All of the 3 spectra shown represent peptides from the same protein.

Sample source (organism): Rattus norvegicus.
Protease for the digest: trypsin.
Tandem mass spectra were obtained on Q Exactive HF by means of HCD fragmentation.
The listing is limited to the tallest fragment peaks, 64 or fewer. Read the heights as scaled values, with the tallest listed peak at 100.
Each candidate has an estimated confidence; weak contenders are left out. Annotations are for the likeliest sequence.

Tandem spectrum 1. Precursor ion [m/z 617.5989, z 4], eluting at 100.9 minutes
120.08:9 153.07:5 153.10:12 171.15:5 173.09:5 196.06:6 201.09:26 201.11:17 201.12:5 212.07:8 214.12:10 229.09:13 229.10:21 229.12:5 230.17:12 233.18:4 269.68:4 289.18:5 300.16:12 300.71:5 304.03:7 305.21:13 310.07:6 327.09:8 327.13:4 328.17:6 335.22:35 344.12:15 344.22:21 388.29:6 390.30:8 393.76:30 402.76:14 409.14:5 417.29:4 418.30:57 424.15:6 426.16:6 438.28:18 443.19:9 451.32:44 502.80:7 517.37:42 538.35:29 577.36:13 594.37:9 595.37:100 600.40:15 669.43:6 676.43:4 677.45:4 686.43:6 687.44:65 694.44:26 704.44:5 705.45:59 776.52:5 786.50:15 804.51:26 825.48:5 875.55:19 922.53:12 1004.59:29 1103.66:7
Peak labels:
* 451.32 = y(1) +K(tmtpro)
* 538.35 = y(2) +S
* 269.68 = y(2)^2
* 595.37 = y(3) +G
* 694.44 = y(4) +V
* 825.48 = y(5) +M
* 922.53 = y(6) +P
* 418.30 = b(1) +(tmtpro)-L
* 517.37 = b(2) +V
* 705.45 = b(4) +TS
* 804.51 = b(5) +V
* 875.55 = b(6) +A
* 1004.59 = b(7) +E
* 1103.66 = b(8) +V
* 577.36 = y(3)-H2O
* 289.18 = y(3)-H2O^2
* 676.43 = y(4)-H2O
* 600.40 = b(3)-H2O
* 687.44 = b(4)-H2O
* 786.50 = b(5)-H2O
* 390.30 = a(1)
* 677.45 = a(4)
* 776.52 = a(5)
* 173.09 = internal AE-CO
* 201.09 = internal AE
* 201.11 = internal PM-CO
* 201.12 = internal VT
* 214.12 = internal VN
* 229.09 = internal NN
* 229.10 = internal PM
* 229.12 = internal EV
* 300.16 = internal VAE
* 327.13 = internal NDP
* 328.17 = internal PMV
* 344.12 = internal NND
* 443.19 = internal VNND
* 305.21 = whole tag
Call: (tmtpro)-LVTSVAEVVNNDPMVGSK(tmtpro)
Estimated confidence: 99%

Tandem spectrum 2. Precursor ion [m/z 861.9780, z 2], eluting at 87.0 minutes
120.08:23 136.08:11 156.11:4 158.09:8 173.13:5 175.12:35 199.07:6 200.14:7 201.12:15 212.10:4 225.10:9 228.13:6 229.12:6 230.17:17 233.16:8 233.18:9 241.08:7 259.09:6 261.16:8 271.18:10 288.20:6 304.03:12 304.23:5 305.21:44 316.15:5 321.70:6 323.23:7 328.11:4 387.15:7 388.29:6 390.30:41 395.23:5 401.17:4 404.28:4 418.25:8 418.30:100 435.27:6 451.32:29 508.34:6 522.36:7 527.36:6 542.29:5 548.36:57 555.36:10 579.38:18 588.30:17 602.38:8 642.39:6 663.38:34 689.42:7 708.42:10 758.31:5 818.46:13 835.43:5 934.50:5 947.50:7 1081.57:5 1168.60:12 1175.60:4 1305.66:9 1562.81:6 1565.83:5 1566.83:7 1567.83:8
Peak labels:
* 175.12 = y(1) +R
* 288.20 = y(2) +L
* 435.27 = y(3) +F
* 548.36 = y(4) +I
* 663.38 = y(5) +D
* 835.43 = y(7) +GD
* 934.50 = y(8) +V
* 1081.57 = y(9) +F
* 1168.60 = y(10) +S
* 1305.66 = y(11) +H
* 418.30 = b(1) +(tmtpro)-L
* 555.36 = b(2) +H
* 642.39 = b(3) +S
* 1175.60 = b(8)
* 588.30 = b(8)^2
* 158.09 = y(1)-NH3
* 271.18 = y(2)-NH3
* 418.25 = y(3)-NH3
* 390.30 = a(1)
* 527.36 = a(2)
* 201.12 = internal DI-CO
* 225.10 = internal HS
* 229.12 = internal DI
* 233.16 = internal IF-CO
* 261.16 = internal IF
* 387.15 = internal VGDD
* 401.17 = internal GDDI
* 120.08 = immonium F
* 305.21 = whole tag
Call: (tmtpro)-LHSFVGDDIFLR
Estimated confidence: 99%

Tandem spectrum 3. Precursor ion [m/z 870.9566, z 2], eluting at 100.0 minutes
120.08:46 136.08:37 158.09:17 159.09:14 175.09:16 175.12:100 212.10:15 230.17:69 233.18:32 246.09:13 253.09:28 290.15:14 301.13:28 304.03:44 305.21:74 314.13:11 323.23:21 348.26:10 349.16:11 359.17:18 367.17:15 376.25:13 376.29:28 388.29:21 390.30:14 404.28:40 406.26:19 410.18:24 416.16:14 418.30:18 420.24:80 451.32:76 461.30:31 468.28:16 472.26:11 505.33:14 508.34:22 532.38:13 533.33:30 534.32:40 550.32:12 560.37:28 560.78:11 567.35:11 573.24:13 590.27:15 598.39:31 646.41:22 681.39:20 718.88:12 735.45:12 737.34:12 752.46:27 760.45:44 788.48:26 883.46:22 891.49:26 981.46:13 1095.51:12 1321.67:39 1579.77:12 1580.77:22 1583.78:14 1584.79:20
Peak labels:
* 175.12 = y(1) +R
* 290.15 = y(2) +D
* 590.27 = y(4) +YH
* 737.34 = y(5) +F
* 981.46 = y(7) +ML
* 1095.51 = y(8) +N
* 1321.67 = y(10) +II
* 420.24 = b(1) +(tmtpro)-D
* 533.33 = b(2) +I
* 646.41 = b(3) +I
* 760.45 = b(4) +N
* 891.49 = b(5) +M
* 158.09 = y(1)-NH3
* 410.18 = y(3)-NH3
* 573.24 = y(4)-NH3
* 505.33 = a(2)
* 359.17 = internal INM
* 416.16 = internal YHD
* 472.26 = internal IINM
* 120.08 = immonium F
* 136.08 = immonium Y
* 305.21 = whole tag
Call: (tmtpro)-DIINMLFYHDR
Estimated confidence: 99%

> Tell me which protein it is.
Glycogen phosphorylase, liver form (Pygl, P09811).

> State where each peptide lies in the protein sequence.
LHSFVGDDIFLR (522-533), LVTSVAEVVNNDPMVGSK (623-640), DIINMLFYHDR (761-771).

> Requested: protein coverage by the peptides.
41 of 850 residues covered (5%).